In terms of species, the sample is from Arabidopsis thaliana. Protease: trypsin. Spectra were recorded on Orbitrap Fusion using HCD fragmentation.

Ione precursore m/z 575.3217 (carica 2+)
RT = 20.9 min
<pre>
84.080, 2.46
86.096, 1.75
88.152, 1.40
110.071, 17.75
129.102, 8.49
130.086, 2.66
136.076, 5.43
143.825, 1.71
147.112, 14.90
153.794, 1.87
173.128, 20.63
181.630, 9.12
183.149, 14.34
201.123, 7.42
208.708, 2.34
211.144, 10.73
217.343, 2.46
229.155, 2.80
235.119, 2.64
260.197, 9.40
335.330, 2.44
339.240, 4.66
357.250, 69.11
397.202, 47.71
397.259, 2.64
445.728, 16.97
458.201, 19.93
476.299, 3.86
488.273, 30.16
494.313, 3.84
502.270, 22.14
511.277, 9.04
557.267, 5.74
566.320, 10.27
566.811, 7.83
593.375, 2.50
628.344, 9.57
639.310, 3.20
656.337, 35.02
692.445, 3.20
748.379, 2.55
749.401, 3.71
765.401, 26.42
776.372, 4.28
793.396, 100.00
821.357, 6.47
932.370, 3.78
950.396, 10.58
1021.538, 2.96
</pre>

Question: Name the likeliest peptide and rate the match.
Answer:
- RGEDVVHPLK	99%

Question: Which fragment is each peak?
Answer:
Imm-K-NH3 84.080
Imm-L/I 86.096
Imm-H 110.071
y1-H2O 129.102
y1-NH3 130.086
y1 147.112
internal-PL-CO 183.149
internal-PL 211.144
internal-HP 235.119
y2 260.197
y3-H2O 339.240
y3 357.250
b7²⁺ 397.202
b8²⁺ 445.728
b4 458.201
y4-H2O 476.299
y4 494.313
b9²⁺ 502.270
b5 557.267
precursor-H2O²⁺ 566.320
precursor-NH3²⁺ 566.811
y5 593.375
a6 628.344
b6-NH3 639.310
b6 656.337
y6 692.445
a7 765.401
b7-NH3 776.372
b7 793.396

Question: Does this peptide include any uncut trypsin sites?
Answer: 1, located after R1.

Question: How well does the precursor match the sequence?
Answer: The m/z should be 575.3224 in theory, so the error is -1.2 ppm.

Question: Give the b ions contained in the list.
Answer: b4, b5, b6, b7, b8 and b9.